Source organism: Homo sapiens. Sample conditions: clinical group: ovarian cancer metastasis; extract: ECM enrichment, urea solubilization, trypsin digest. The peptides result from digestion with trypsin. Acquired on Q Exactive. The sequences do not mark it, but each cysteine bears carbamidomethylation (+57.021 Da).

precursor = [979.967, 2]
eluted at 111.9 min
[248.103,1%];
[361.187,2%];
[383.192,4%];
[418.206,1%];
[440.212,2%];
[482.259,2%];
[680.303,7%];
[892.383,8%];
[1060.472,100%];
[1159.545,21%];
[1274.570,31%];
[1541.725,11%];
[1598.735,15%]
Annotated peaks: 680.303 y6 | 892.383 y8 | 1060.472 y10 | 1159.545 y11 | 1274.570 y12 | 1541.725 y15 | 248.103 b2 | 361.187 b3 | 418.206 b4 | 383.192 PGID internal | 482.259 PGIDV internal
Peptide: [+43.0058]-GFIGPGIDVPAPDMSTGER
Posterior probability: 0.85
Modified residues: carbamylation on the N-terminus
Chemical formula: C84H131N23O29S
Share of listed intensity explained: 92%
Bonds covered: 8 of 18
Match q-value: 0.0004
Precursor neutral mass: 1957.919 Da